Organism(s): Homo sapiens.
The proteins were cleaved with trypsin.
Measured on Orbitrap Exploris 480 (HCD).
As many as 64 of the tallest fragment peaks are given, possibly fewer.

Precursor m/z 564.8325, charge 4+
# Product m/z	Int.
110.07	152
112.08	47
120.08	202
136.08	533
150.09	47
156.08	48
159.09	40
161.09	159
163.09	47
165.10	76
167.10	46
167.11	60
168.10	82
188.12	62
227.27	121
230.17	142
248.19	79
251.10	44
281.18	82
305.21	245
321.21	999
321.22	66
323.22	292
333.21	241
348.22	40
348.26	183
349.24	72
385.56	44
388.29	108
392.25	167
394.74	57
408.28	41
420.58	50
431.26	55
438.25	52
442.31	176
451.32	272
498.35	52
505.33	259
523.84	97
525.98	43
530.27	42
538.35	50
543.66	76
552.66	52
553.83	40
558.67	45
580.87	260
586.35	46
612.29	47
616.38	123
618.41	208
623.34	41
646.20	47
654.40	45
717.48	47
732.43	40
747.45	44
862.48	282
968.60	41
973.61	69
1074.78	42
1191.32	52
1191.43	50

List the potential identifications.
(+304.21)-SILEDYANYK(+304.21)K(+304.21)
Est. probability: 99%

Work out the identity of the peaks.
136.08	imm(Y)
305.21	cleaved tag
392.25	b1
442.31	y2++
451.32	y1
505.33	b2
523.84	y3++
580.87	y4++
616.38	y5++
618.41	b3
747.45	b4
862.48	b5